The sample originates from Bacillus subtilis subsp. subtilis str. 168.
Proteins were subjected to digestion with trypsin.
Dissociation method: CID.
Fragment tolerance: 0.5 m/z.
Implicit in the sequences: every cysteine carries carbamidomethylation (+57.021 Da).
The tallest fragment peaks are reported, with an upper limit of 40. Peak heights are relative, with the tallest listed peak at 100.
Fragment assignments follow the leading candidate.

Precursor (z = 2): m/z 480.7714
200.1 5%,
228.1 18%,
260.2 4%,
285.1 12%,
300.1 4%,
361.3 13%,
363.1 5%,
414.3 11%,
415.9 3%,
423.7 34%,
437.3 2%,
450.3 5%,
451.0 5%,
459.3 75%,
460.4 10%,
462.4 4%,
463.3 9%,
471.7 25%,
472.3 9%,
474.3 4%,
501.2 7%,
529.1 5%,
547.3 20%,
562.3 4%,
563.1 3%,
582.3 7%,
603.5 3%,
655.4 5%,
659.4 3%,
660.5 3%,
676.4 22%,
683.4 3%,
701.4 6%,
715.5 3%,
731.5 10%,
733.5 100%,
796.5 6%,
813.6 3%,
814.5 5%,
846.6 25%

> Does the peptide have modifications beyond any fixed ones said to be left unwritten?
Yes, the peptide has carbamylation on the N-terminus.

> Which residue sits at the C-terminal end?
Residue: lysine (K).

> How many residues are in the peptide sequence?
9 residues in total.

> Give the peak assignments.
200.1 = a2, 228.1 = b2, 260.2 = y2, 285.1 = b3, 361.3 = y3, 414.3 = b4, 423.7 = y8²⁺, 471.7 = parent-H2O²⁺, 501.2 = b5, 547.3 = y5, 582.3 = b6-H2O, 659.4 = y6-NH3, 676.4 = y6, 683.4 = b7-H2O, 701.4 = b7, 715.5 = y7-H2O, 733.5 = y7, 796.5 = b8-H2O, 814.5 = b8, 846.6 = y8

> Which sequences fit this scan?
[+43.0058]-AIGESVTLK
Confidence in the match: high